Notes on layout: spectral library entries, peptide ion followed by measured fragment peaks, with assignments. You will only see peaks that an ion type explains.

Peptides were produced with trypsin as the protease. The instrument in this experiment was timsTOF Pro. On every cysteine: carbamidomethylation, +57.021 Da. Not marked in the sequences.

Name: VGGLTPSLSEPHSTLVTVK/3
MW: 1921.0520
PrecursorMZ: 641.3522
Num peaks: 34
235.114 6 internal PH
286.139 5 internal TPS
299.203 13 a4
327.199 8 b4
329.177 9 internal GGLT
347.225 12 y3
365.218 7 y7-H2O++
385.204 14 internal PSLS
428.242 8 b5
442.755 8 y8++
446.293 13 y4
491.288 13 y9++
514.245 29 internal PSLSE
536.276 7 internal PHSTL
559.371 9 y5
599.318 6 y11++
635.340 11 precursor-H2O+++
655.858 9 y12++
656.359 11 y12++ iso1
660.425 7 y6
690.383 7 y13-H2O++
690.869 6 y13-NH3++
699.378 27 y13++
739.401 8 y14-NH3++
739.901 8 y14-NH3++ iso1
747.450 27 y7
747.905 100 y14++
789.921 11 y15-NH3++
798.427 38 y15++
884.503 16 y8
903.487 5 y18-NH3++
981.563 86 y9
1110.596 6 y10
1197.633 15 y11
Confidence: near certain, 99%

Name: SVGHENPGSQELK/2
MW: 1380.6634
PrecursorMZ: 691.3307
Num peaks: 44
260.196 4 y2
324.128 7 internal GHE
353.189 15 a4
381.145 4 internal HEN
381.182 20 b4
389.235 13 y3
424.677 4 b9-NH3++
433.180 5 b9++
438.166 10 internal GHEN
482.228 10 a5
488.215 5 b10-H2O++
492.215 10 b5-H2O
497.224 4 b10++
499.209 14 internal PGSQE
510.223 33 b5
517.293 10 y4
561.736 14 b11++
569.770 46 y10++
589.767 5 y11-NH3++
596.270 15 a6
598.281 81 y11++
604.324 17 y5
606.260 7 b6-H2O
612.287 9 internal PGSQEL
624.265 75 b6
647.817 12 y12++
661.342 20 y6
682.326 22 precursor-H2O++
682.825 41 precursor-NH3++
721.309 6 b7
740.382 4 y7-H2O
741.376 8 y7-NH3
758.395 100 y7
778.342 10 b8
837.373 4 a9
865.363 14 b9
872.433 56 y8
984.463 5 y9-NH3
993.428 8 b10
1001.474 48 y9
1105.437 4 b11-NH3
1122.464 31 b11
1138.541 5 y10
1195.555 10 y11
Confidence: near certain, 99%

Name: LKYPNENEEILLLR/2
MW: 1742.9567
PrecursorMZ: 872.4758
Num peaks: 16
288.200 13 y2
405.244 82 b3
455.182 11 internal PNEN
514.367 57 y4
627.451 47 y5
661.356 19 y11-H2O++
670.366 39 y11++
751.887 100 y12++
885.530 8 y7
981.568 14 y8-H2O
999.576 9 y8
1128.605 10 y9
1225.618 15 y10-NH3
1242.659 12 y10
1339.711 32 y11
1502.772 12 y12
Confidence: near certain, 99%